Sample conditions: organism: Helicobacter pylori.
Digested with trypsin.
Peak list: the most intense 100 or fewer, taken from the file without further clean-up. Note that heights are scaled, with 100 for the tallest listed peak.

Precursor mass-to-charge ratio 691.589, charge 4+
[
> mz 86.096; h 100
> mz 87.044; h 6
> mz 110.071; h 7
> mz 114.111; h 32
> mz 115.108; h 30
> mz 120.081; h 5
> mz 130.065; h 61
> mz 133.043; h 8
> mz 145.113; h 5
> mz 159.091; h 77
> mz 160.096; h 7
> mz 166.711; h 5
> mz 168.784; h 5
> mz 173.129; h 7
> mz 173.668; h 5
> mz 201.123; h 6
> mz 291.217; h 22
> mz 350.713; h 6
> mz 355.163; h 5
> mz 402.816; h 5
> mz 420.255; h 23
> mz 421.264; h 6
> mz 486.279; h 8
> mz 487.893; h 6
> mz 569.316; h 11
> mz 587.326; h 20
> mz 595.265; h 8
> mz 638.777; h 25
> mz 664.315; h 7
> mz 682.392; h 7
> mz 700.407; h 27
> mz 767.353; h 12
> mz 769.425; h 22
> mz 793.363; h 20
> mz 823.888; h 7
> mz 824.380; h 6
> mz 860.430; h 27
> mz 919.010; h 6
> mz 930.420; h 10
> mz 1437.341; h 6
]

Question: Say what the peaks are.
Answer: imm L/I (86.10), imm H (110.07), tag reporter (114.11), tag reporter (115.11), imm C(cam) (133.04), imm W (159.09), imm W isotope (160.10), int(SI-CO) (173.13), int(SI) (201.12), y1 (291.22), y2 (420.26), b3 (486.28), b4-H2O (569.32), b4 (587.33), y9++ (595.27), y10++ (638.78), y4 (664.32), b5-H2O (682.39), b5 (700.41), y13++ (767.35), y5 (793.36), y14++ (823.89), b6 (860.43), y6 (930.42)

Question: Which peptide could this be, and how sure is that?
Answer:
1) (itraq4)-NLNTLC(cam)WAIGSISGAMHEEDEK(itraq4) (almost certain, 99%)

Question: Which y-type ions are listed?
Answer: y1, y2, y4, y5, y6, y9, y10, y13 and y14.

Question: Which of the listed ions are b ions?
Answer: b3, b4, b5 and b6.

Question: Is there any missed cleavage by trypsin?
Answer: None.

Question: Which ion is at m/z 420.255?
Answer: At m/z 420.255 the ion is y2, which denotes the last 2 residues (EK), charge 1+.